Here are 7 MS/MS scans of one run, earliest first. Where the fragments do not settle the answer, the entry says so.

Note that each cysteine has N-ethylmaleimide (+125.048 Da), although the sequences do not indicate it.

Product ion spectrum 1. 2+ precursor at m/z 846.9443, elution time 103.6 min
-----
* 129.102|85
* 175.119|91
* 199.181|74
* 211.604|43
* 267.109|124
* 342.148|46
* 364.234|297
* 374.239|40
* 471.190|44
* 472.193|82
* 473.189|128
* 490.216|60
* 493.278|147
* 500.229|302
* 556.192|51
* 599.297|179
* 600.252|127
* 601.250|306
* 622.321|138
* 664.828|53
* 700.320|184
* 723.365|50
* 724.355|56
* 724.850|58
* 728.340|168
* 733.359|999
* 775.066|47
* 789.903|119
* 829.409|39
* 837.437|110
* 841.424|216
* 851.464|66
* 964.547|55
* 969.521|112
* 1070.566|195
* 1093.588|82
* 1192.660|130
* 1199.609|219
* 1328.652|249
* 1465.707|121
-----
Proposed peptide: IIHEETKIEVPCR isolated at M+1
Reliability: confident
Modified residues: only the fixed ones | Explained intensity: 77% | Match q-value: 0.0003
Matched peaks:
175.12  y_1
199.18  a_2
267.11  internal HE
364.23  b_3
493.28  b_4
500.23  y_3
599.30  y_4
622.32  b_5
664.83  y_10++
723.37  b_6
724.36  y_11-H2O++
724.85  y_11-NH3++
728.34  y_5
733.36  y_11++
789.90  y_12++
837.44  precursor-H2O++
841.42  y_6
851.46  b_7
964.55  b_8
969.52  y_7
1070.57  y_8
1093.59  b_9
1192.66  b_10
1199.61  y_9
1328.65  y_10
1465.71  y_11

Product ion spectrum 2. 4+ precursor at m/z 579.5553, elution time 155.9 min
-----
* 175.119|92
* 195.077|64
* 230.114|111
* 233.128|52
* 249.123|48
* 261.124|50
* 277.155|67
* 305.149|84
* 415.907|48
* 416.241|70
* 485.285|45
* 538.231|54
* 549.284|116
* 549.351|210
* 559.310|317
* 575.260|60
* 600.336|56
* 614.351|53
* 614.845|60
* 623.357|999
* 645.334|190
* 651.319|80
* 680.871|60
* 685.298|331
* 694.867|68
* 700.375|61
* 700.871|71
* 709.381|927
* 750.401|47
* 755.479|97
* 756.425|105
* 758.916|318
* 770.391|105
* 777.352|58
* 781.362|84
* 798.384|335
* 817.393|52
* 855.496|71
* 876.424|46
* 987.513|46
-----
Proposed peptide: FPYYNIVGDPERNTVVFRK isolated at M+1
Reliability: fairly confident
Modified residues: none | Explained intensity: 69% | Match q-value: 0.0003
Matched peaks:
233.13  internal PY-CO
261.12  internal PY
415.91  y_10+++
416.24  y_10+++ iso1
538.23  internal PYYN
549.35  y_4
614.35  y_10-H2O++
614.85  y_10-NH3++
623.36  y_10++
651.32  internal PYYNI
680.87  y_11++
685.30  b_5
700.38  y_12-H2O++
700.87  y_12-NH3++
709.38  y_12++
750.40  y_13-NH3++
758.92  y_13++
770.39  a_6
781.36  b_6-NH3
798.38  b_6

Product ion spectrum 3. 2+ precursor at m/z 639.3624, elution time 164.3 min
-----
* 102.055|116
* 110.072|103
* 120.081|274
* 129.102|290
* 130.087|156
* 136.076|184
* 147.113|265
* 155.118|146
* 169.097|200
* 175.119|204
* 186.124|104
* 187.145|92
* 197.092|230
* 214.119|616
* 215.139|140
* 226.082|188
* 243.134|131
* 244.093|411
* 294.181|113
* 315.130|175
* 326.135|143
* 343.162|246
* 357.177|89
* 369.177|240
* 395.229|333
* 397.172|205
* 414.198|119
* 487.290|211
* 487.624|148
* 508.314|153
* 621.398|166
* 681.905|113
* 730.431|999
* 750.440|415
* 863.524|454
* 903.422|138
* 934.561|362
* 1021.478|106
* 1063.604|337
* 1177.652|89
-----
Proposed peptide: VNEAIEIITFK isolated at M+1
Reliability: confident
Modified residues: none | Explained intensity: 69% | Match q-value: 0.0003
Matched peaks:
102.06  immonium E
120.08  immonium F
129.10  y_1-H2O
130.09  y_1-NH3
147.11  y_1
186.12  a_2
187.15  internal IT-CO
197.09  b_2-NH3
214.12  b_2
215.14  internal IT
226.08  internal NE-H2O
243.13  internal IE
244.09  internal NE
294.18  y_2
315.13  internal NEA
326.14  b_3-NH3
343.16  b_3
395.23  y_3
397.17  b_4-NH3
414.20  b_4
508.31  y_4
621.40  y_5
750.44  y_6
863.52  y_7
934.56  y_8
1063.60  y_9
1177.65  y_10

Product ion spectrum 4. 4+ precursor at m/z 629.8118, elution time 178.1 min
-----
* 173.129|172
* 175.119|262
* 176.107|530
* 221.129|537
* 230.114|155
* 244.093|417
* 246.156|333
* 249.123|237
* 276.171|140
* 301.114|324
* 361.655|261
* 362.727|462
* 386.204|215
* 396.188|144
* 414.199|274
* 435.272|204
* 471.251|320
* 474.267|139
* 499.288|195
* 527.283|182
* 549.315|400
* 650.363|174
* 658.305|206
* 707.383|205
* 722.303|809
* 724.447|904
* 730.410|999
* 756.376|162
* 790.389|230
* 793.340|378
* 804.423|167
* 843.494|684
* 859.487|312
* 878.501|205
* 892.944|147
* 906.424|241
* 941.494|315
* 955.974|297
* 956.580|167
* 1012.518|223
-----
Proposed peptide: FTDQIDEYIKDKLLAPDM(+15.99)ESK isolated at M+1
Reliability: fairly confident
Modified residues: oxidation on M18 | Explained intensity: 26% | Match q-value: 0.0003
Matched peaks:
221.13  a_2
249.12  b_2
361.66  y_6++
658.31  y_6-CH4SO
722.30  y_6
756.38  y_19+++
793.34  y_7
906.42  y_8
955.97  y_16++
1012.52  y_17++

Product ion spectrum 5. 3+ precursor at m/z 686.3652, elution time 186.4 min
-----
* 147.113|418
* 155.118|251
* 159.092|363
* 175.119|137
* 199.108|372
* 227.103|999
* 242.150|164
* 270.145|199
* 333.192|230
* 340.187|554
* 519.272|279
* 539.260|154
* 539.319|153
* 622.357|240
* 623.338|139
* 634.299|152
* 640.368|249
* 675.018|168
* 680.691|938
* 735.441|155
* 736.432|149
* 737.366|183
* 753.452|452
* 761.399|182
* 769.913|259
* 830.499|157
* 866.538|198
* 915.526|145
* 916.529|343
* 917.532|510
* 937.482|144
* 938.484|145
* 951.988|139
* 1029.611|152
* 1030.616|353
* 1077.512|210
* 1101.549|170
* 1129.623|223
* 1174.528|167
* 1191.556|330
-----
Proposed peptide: (+26.02)-KGDVLTLLNSNNKDWWK
Reliability: fairly confident
Modified residues: an acetaldehyde adduct on the N-terminus | Precursor error: -0.2 ppm | Explained intensity: 52% | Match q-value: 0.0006
Matched peaks:
147.11  y_1
155.12  b_1
159.09  immonium W
333.19  y_2
519.27  y_3
539.26  y_8++
539.32  b_5
622.36  b_6-H2O
623.34  b_6-NH3
634.30  y_4
640.37  b_6
680.69  precursor-NH3+++
735.44  b_7-H2O
753.45  b_7
761.40  b_14-NH3++
769.91  b_14++
866.54  b_8
951.99  y_16++
1077.51  y_8
1174.53  y_9-NH3
1191.56  y_9

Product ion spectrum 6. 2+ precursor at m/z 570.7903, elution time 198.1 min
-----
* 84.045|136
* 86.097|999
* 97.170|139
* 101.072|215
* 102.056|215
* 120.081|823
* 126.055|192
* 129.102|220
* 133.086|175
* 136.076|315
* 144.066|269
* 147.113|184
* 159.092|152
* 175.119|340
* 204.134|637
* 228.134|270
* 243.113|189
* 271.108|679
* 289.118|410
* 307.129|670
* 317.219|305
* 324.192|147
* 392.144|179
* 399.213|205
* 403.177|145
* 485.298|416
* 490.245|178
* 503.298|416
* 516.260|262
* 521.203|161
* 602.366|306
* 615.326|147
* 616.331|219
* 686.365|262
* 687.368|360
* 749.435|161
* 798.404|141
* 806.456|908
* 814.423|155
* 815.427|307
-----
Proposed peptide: (+42.01)-EYGFVWIGK
Reliability: leaning
Matched peaks:
84.05  immonium E-H2O
86.10  immonium L/I
102.06  immonium E
120.08  immonium F
129.10  y_1-H2O
136.08  immonium Y
144.07  a_1
147.11  y_1
159.09  immonium W
204.13  y_2
307.13  a_2
317.22  y_3
392.14  b_3
490.25  internal GFVW
503.30  y_4
521.20  b_4-H2O
602.37  y_5
749.44  y_6
806.46  y_7

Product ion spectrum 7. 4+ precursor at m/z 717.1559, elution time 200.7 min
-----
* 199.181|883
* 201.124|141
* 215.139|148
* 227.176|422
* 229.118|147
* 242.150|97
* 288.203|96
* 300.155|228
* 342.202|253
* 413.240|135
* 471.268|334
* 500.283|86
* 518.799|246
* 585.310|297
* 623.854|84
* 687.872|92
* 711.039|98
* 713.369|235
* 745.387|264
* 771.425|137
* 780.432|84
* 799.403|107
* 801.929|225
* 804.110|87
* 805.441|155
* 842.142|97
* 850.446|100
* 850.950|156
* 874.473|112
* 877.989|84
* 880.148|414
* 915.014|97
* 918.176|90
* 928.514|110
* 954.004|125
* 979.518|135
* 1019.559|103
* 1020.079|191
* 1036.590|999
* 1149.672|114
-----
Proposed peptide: LIDLALQELTKNPEHLPLIQNPAQR isolated at M+1
Reliability: confident
Modified residues: none | Explained intensity: 73% | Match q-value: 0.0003
Matched peaks:
199.18  a_2
201.12  internal ID-CO
215.14  internal LT
227.18  b_2
229.12  internal ID
242.15  internal LQ
300.16  internal DLA
342.20  b_3
413.24  internal IDLA
471.27  y_4
518.80  y_9++
585.31  y_5
713.37  y_6
780.43  y_20+++
804.11  y_21+++
877.99  y_15++
880.15  y_23+++
915.01  b_16++
928.51  y_16++
1019.56  y_9-NH3
1020.08  b_18++
1036.59  y_9
1149.67  y_10

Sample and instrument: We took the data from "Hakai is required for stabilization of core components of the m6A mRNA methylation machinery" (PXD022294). The biological source of the sample is Drosophila melanogaster. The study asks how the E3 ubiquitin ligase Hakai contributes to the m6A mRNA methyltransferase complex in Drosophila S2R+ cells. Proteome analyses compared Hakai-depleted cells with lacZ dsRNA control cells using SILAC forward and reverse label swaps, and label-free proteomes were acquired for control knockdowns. Sample details: strain: S2R+; material: cells; genotype: control knockdown (lacZ dsRNA). Digested with trypsin. Instrument: Q Exactive Plus; fragmentation: HCD.